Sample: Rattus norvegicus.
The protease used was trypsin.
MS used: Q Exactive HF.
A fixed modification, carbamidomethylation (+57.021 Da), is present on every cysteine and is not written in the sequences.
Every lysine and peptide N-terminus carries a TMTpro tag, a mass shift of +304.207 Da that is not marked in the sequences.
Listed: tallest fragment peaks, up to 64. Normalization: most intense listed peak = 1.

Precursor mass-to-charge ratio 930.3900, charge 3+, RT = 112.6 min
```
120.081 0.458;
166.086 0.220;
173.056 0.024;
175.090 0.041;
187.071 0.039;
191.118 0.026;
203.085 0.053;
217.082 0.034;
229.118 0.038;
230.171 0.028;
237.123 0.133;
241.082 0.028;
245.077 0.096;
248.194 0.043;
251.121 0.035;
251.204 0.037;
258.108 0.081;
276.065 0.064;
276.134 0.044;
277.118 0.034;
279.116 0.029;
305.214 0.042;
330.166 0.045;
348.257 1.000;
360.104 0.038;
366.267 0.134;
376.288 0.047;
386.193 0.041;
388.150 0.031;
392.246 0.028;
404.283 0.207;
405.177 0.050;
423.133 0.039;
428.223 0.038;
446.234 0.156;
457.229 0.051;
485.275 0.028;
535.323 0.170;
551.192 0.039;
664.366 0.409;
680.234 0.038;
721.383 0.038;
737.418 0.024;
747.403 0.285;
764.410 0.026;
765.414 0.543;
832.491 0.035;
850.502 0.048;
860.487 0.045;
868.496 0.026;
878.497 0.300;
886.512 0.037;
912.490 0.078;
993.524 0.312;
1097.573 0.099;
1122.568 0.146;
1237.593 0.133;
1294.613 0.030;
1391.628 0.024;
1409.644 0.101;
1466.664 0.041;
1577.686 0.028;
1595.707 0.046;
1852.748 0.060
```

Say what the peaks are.
y1 (166.086); y2 (237.123); b1 (404.283); b2 (535.323); b3 (664.366); b4 (765.414); b5 (878.497); b6 (993.524); b7 (1122.568); b8 (1237.593); b9 (1294.613); b10 (1409.644); b11 (1466.664); b12 (1595.707); b4-18 (747.403); b5-18 (860.487); b10-18 (1391.628); b12-18 (1577.686); b14-18 (1852.748); a1 (376.288); a4 (737.418); a5 (850.502); DG internal (173.056); MA-28 internal (175.090); GE internal (187.071); MA internal (203.085); DE-28 internal (217.082); LD internal (229.118); DE internal (245.077); FM-28 internal (251.121); QE internal (258.108); CD internal (276.065); FQ internal (276.134); EF internal (277.118); FM internal (279.116); TLD internal (330.166); DED internal (360.104); FQE internal (405.177); CDF internal (423.133); CDFQ internal (551.192); imm(F) (120.081); whole tag (305.214)

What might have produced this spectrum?
VMETLDEDGDGECDFQEFMAF (near certain, 99%)